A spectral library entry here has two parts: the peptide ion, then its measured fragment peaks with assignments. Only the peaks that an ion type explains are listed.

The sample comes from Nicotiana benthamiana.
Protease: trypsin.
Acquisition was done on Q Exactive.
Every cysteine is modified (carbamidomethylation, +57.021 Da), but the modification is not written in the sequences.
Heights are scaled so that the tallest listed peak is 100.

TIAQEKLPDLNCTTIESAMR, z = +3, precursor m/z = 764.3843
187.144 = 100 a2
807.403 = 44 y7
593.271 = 37 y5
1507.687 = 36 y13
215.139 = 35 b2
908.450 = 33 y8
706.355 = 25 y6
1068.482 = 19 y9
464.228 = 18 y4
784.461 = 15 b7
1039.007 = 13 y18(2+)
1182.521 = 12 y10
754.339 = 10 y13(2+)
200.102 = 9 int AQ
329.146 = 8 int AQE
240.134 = 8 int EK-18
217.081 = 8 int ES
175.119 = 8 y1
996.538 = 7 b9
1620.763 = 7 y14
286.176 = 6 b3
1490.672 = 6 y13-17
457.242 = 6 int AQEK
440.216 = 6 int PDLN
258.145 = 5 int EK
213.087 = 5 int PD
1030.501 = 5 y18-17(2+)
1109.624 = 5 b10
890.443 = 5 y8-18
874.938 = 4 y15(2+)
1295.609 = 4 y11
543.273 = 4 b5
1223.660 = 4 b11
371.232 = 4 int EKL
575.260 = 4 y5-18
939.462 = 4 y16(2+)
692.348 = 3 b12(2+)
Confidence: secure

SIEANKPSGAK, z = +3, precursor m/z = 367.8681
173.129 = 100 a2
129.102 = 34 y1-18
459.256 = 30 y5
86.097 = 25 immonium L/I
84.081 = 19 immonium K-17
147.113 = 11 y1
130.086 = 10 y1-17
201.123 = 9 b2
451.241 = 9 y9(2+)
87.056 = 8 immonium N
173.093 = 8 y4-17(2+)
386.719 = 7 y8(2+)
351.200 = 6 y7(2+)
102.055 = 5 immonium E
587.354 = 5 y6
275.171 = 4 y3
183.076 = 4 int EA-18
362.203 = 4 y4
84.045 = 4 immonium E-18
701.393 = 4 y7
433.721 = 4 b9-18(2+)
313.151 = 3 int PSGA
441.245 = 3 y5-18
201.087 = 2 int EA
218.151 = 2 y2
378.205 = 2 y8-17(2+)
772.427 = 2 y8
297.119 = 2 int EAN-18
342.686 = 2 y7-17(2+)
315.131 = 1 int EAN
185.092 = 1 int PS
Confidence: secure